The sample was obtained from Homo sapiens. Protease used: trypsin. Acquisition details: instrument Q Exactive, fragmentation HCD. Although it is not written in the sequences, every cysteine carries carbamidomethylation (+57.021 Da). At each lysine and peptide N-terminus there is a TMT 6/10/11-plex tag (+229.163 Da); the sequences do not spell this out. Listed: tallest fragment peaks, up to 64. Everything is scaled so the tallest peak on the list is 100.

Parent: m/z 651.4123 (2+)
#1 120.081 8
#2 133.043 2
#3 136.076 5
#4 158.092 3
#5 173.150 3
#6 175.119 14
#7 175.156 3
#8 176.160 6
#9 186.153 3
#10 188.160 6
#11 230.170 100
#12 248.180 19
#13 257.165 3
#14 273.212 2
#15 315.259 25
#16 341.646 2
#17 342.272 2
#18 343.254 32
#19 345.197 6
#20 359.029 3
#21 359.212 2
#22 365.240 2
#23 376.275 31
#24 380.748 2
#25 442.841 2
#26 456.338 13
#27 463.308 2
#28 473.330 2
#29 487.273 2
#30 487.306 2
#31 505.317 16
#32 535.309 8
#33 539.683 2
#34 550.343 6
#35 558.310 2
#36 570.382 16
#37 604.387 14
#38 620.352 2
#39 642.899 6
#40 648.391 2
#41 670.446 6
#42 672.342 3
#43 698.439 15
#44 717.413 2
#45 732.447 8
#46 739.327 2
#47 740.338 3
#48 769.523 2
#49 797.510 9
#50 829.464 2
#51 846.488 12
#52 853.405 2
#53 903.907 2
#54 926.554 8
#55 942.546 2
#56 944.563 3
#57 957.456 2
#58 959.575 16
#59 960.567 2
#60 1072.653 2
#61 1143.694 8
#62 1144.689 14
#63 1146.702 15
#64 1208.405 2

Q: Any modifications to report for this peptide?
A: No reportable modification.

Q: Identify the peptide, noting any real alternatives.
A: ILNQVEK (high, 99%)

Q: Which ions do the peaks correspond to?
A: y1+ 376.28 | y2+ 505.32 | y3+ 604.39 | y4+ 732.45 | y5+ 846.49 | y6+ 959.58 | b1+ 343.25 | b2+ 456.34 | b3+ 570.38 | b4+ 698.44 | b5+ 797.51 | b6+ 926.55 | y2-H2O+ 487.31 | y5-NH3+ 829.46 | y6-NH3+ 942.55 | a1+ 315.26 | a4+ 670.45 | precursor-NH3++ 642.90 | whole tag 230.17

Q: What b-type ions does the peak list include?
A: b1, b2, b3, b4, b5 and b6.

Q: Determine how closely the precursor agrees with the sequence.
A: Using the theoretical m/z of 651.4133, one obtains an error of -1.5 ppm.

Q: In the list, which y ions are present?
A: y1, y2, y3, y4, y5 and y6.

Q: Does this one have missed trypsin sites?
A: Missed sites: 0.